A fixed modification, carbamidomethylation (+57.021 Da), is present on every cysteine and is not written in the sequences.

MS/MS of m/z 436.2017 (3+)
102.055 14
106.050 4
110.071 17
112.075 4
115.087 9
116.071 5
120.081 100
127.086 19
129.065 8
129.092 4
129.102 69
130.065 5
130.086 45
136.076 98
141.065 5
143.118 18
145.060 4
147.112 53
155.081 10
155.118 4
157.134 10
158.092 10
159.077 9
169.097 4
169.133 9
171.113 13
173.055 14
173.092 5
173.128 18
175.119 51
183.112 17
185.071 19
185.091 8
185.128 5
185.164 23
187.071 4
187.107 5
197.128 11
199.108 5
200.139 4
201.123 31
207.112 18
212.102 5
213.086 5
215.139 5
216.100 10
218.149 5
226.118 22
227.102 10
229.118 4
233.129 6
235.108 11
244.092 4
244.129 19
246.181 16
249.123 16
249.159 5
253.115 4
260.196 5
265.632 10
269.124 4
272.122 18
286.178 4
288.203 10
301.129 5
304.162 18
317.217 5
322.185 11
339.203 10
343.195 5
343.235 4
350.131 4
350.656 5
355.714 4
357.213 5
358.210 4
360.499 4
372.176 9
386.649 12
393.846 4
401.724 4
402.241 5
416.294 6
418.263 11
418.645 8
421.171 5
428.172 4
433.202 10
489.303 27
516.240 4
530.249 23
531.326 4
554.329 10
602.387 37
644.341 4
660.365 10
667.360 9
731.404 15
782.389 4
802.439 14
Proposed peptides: {"AYADIDGAPEER": 0.99}
Modified residues: none; Chemical formula: C55H83N15O22; Monoisotopic mass: 1305.5837 Da; Explained intensity: 19%; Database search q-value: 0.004; Protein match: Elongation factor Tu, chloroplastic (tufA, A0T0K6); Residues: 46-57; Organism: Phaeodactylum tricornutum; Measured neutral mass: 1305.583 Da
Fragment ions:
136.08,immonium Y
175.12,y1+
207.11,a2+
304.16,y2+
102.06,immonium E
235.11,b2+
433.20,y3+
265.63,y4++
158.09,y1-NH3+
421.17,b4+
516.24,b5-H2O+

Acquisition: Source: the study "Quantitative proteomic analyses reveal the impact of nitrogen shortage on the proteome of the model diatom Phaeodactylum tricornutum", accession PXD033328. Derived from Phaeodactylum tricornutum. The study provides a reference proteome of the model diatom Phaeodactylum tricornutum under nitrogen shortage. Cells were grown for 7 days in triplicate flasks in nitrogen-rich (10N10P) or nitrate-free (00N10P) artificial seawater medium, and proteomes were compared by label-free quantitative proteomics. Experimental condition: strain: Pt1 CCMP2561; material: cells; time: 7 days. The protease used was trypsin. The peptide ions were fragmented by HCD; the mass spectrometer was Q Exactive HF.